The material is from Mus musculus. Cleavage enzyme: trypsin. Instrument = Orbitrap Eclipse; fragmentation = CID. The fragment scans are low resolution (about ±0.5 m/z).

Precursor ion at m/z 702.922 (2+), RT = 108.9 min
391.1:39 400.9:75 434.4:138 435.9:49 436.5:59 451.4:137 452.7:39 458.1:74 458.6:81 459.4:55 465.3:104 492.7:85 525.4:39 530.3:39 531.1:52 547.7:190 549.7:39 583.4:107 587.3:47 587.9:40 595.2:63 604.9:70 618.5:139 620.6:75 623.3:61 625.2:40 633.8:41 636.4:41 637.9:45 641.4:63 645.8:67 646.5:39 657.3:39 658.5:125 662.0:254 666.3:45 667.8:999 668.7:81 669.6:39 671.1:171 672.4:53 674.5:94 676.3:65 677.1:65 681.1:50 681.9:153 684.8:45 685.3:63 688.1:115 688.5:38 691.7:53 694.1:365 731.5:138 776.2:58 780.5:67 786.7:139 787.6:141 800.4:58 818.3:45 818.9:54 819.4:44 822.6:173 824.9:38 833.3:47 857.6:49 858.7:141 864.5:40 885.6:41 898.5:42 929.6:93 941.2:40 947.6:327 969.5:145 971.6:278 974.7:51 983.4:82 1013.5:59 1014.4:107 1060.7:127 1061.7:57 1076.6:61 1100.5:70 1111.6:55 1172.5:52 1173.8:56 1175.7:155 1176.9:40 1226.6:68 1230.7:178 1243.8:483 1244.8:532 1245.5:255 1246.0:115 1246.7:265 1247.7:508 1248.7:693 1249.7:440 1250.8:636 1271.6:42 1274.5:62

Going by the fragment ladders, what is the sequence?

The precursor's neutral mass is 1403.829 Da, given m/z 702.922 and charge 2+.

Here is the y series, read from the C-terminus and starting from water plus a proton (19.018):
y ion 458.6: +439.6 = a gap (residues unknown)
y ion 674.5: +215.9 = maybe D + T, or E + S; order not shown
y ion 787.6: +113.1 = L/I
y ion 858.7: +71.1 = A
y ion 971.6: +112.9 = L/I
Remainder from the last y ion to MH+: 433.2 = E with the terminal +304.21

Reading the b ions from the N-terminus, with a proton (1.007) as the start:
b1 434.4: +433.4 = E with the terminal +304.21
b2 547.7: +113.3 = L/I
b3 618.5: +70.8 = A
b4 731.5: +113.0 = L/I
b6 947.6: +216.1 = maybe D + T, or E + S; order not shown
b7 1060.7: +113.1 = L/I
b8 1173.8: +113.1 = L/I
b9 1230.7: +56.9 = G
From the end of the b ladder to the whole peptide (MH+, less water): 156.1 = R

So far the sequence reads [+304.2071]-ELAL[216.1 Da]LLGR, with masses in place of the unread parts. Mass does not tell L from I, so L stands for either.

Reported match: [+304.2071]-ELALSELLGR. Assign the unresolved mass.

216.1 Da is SE, whose residues add up to 216.075.
Peptide mass: 1403.831 Da (calculated).

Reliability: 0.99
Annotation: 434.4 [b1], 458.6 [y4], 547.7 [b2], 618.5 [b3], 674.5 [y6], 694.1 [p-H2O^2+], 731.5 [b4], 787.6 [y7], 858.7 [y8], 929.6 [b6-H2O], 947.6 [b6], 971.6 [y9], 1060.7 [b7], 1061.7 [b7 isotope], 1173.8 [b8], 1230.7 [b9]